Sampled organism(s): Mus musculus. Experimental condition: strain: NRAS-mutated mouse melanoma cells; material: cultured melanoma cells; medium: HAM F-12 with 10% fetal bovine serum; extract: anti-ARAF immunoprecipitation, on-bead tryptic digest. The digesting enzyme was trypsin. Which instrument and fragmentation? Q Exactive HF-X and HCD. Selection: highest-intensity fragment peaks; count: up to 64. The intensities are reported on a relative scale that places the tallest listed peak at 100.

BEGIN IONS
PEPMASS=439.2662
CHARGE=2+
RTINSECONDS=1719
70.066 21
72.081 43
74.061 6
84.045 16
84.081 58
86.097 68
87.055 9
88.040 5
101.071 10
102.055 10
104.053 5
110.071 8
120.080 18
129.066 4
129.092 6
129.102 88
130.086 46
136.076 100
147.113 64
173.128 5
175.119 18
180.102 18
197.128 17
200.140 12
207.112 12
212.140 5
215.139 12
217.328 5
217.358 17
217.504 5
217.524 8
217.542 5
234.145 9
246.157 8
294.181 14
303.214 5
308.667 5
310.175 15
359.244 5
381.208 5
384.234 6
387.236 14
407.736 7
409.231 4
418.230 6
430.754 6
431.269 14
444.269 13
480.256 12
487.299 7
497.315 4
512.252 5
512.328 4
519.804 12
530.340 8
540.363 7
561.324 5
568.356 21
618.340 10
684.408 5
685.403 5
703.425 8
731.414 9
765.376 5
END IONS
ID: NLRLAYK (good)
Theoretical neutral mass: 876.5181 Da
Precursor mass error: -0.3 ppm
Backbone bonds with an ion: 4 of 6
Organism: Mus musculus
Observed mass: 876.518 Da
Stretches of unproven order: N1-R3
Identified fragments: {"Y immonium": 136.076, "y1-H2O": 129.102, "L/I immonium": 86.097, "y1": 147.113, "K-NH3 immonium": 84.081, "y1-NH3": 130.086, "b5": 568.356, "y2": 310.175, "a2": 200.140, "a1": 87.055, "b6": 731.414, "a6": 703.425, "a5": 540.363, "precursor-NH3 2+": 430.754, "b3": 384.234, "y3": 381.208, "b4": 497.315}